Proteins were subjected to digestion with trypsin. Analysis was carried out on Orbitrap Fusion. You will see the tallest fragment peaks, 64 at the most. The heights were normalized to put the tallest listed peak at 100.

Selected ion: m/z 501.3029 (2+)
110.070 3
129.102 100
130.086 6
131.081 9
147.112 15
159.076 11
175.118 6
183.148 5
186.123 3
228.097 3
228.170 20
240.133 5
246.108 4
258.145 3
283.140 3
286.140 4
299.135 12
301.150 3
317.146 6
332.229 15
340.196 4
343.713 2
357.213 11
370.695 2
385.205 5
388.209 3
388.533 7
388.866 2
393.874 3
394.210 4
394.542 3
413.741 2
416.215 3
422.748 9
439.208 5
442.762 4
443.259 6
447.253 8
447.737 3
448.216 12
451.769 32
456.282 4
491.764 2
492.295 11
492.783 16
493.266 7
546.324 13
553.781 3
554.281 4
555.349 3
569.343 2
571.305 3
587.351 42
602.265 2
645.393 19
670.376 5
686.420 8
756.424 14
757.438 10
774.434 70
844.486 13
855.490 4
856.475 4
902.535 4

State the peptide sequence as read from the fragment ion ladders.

The precursor has m/z 501.3029 and charge 2+, which gives a neutral mass of 1000.591 Da.

y ions, from the C-terminus, starting at water plus a proton (19.018):
y1 147.112: +128.094 = K
y3 332.229: +185.117 = a gap that may be G + K (this step gives no order)
y4 447.253: +115.024 = D
y5 546.324: +99.071 = V
y6 645.393: +99.069 = V
y7 774.434: +129.041 = E
y8 902.535: +128.101 = K
Remainder from the last y ion to MH+: 99.06 = V

We read the b series from the N-terminus, starting from a proton (1.007):
b2 228.170: +227.163 = a gap that may be K + V (this step gives no order)
b3 357.213: +129.043 = E
b4 456.282: +99.069 = V
b5 555.349: +99.067 = V
b6 670.376: +115.027 = D
b8 855.490: +185.114 = a gap that may be G + K (this step gives no order)
End of the b ladder to MH+ - H2O: 128.10 = K

From these steps alone: VKEVVD[185.114]K.

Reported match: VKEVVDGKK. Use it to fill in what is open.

The gap of 185.114 is GK, calculated 185.116.
Peptide mass: 1000.592 Da (calculated).

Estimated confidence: high
Peak identities:
129.10: y1-H2O
130.09: y1-NH3
147.11: y1
186.12: internal-GK
228.17: b2
240.13: internal-KE-H2O
258.15: internal-KE
301.15: internal-DGK
332.23: y3
357.21: b3
442.76: y8-H2O++
443.26: y8-NH3++
447.25: y4
451.77: y8++
456.28: b4
492.30: parent-H2O++
546.32: y5
555.35: b5
645.39: y6
670.38: b6
756.42: y7-H2O
774.43: y7
855.49: b8
902.54: y8